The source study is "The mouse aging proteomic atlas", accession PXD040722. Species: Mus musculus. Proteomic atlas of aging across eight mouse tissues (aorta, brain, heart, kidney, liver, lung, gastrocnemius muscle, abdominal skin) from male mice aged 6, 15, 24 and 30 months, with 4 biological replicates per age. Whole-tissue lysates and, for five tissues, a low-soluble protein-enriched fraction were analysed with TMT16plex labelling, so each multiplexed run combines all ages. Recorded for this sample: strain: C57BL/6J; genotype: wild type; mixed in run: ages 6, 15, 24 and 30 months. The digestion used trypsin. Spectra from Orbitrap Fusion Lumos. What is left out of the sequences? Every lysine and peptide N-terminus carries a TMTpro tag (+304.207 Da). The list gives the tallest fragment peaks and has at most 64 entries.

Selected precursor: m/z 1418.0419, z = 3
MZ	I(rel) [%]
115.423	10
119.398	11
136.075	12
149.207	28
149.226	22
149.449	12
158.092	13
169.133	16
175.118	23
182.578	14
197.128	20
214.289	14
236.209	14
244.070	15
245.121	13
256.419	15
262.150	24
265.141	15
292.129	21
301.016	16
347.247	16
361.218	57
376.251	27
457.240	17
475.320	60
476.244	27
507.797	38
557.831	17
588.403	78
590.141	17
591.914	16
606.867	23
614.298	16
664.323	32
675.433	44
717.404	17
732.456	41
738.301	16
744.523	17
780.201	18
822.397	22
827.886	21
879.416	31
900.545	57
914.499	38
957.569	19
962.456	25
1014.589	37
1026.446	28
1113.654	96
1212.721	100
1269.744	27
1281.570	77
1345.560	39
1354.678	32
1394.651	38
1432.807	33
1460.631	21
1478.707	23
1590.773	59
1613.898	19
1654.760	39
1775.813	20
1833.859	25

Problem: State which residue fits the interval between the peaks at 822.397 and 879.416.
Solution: Observed 57.019, residue mass 57.021, matched to glycine (G).

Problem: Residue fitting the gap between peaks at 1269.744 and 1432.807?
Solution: The gap equals 163.063 and corresponds to tyrosine (Y), which has a residue mass of 163.063.

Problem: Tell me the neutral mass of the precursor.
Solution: Evaluating 3 × (m/z − 1.00728) gives 4251.104 Da.

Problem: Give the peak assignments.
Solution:
175.118: y1
262.150: y2
361.218: y3
476.244: y4
664.323: y6
822.397: y8
879.416: y9
1026.446: y10
1345.560: y13
1654.760: y16
827.886: y16^2
376.251: b1
475.320: b2
588.403: b3
675.433: b4
732.456: b5
900.545: b7
957.569: b8
1014.589: b9
1113.654: b10
1212.721: b11
1269.744: b12
1432.807: b13
158.092: y1-17
245.121: y2-17
962.456: y10-64
1281.570: y13-64
1394.651: y14-64
1590.773: y16-64
169.133: PV-28 internal
197.128: PV internal
292.129: YQ internal
136.075: imm(Y)

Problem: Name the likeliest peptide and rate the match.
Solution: AVLSGPAGGVVGYSTTTYQLEGGQPVIGFDM(ox)GGTSTDVSR, probability 99%

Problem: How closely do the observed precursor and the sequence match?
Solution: Since the calculated m/z is 1418.0395, the error works out to +1.7 ppm.

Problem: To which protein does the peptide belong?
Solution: 5-oxoprolinase (Oplah, Q8K010), residues 285 to 324.